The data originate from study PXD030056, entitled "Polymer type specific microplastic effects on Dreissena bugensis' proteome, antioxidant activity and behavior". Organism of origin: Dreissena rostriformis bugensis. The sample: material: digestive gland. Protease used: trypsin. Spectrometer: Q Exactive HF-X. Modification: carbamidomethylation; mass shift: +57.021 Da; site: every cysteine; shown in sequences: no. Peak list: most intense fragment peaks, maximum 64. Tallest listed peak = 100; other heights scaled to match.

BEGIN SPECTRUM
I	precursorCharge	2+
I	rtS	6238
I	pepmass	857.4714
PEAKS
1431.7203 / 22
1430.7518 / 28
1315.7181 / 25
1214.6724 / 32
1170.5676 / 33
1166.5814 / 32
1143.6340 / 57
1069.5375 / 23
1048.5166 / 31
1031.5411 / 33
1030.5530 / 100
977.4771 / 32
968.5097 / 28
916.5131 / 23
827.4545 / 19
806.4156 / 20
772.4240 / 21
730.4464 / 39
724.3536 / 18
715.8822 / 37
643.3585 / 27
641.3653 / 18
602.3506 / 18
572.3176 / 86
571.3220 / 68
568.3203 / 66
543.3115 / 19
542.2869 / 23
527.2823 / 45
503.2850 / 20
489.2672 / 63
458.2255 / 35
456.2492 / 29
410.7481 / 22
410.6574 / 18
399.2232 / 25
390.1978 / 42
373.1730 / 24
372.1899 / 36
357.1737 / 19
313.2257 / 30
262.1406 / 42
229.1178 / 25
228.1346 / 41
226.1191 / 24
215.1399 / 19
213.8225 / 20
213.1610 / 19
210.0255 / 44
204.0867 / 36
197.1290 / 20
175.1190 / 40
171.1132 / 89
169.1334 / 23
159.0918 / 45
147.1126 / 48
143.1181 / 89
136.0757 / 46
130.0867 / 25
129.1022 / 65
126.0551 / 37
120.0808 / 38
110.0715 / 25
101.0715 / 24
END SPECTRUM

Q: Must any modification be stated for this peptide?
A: No, none.

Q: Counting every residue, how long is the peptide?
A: A total of 16 residues.

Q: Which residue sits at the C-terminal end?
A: Lysine, symbol K.

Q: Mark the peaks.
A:
- 101.0715: immonium Q
- 129.1022: y1-18
- 130.0867: y1-17
- 143.1181: a2
- 147.1126: y1
- 171.1132: b2
- 213.1610: IV internal
- 228.1346: IN internal
- 229.1178: LD internal
- 262.1406: y2
- 372.1899: y3-18
- 373.1730: y3-17
- 390.1978: y3
- 399.2232: b4
- 489.2672: y4
- 572.3176: y10(2+)
- 602.3506: y5
- 715.8822: y13(2+)
- 730.4464: y6
- 772.4240: y14(2+)
- 827.4545: y7-18
- 916.5131: y8
- 1030.5530: y9
- 1143.6340: y10
- 1214.6724: y11
- 1315.7181: y12
- 1430.7518: y13

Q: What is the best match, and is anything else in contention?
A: GILDTAINADKIVQDK (99%)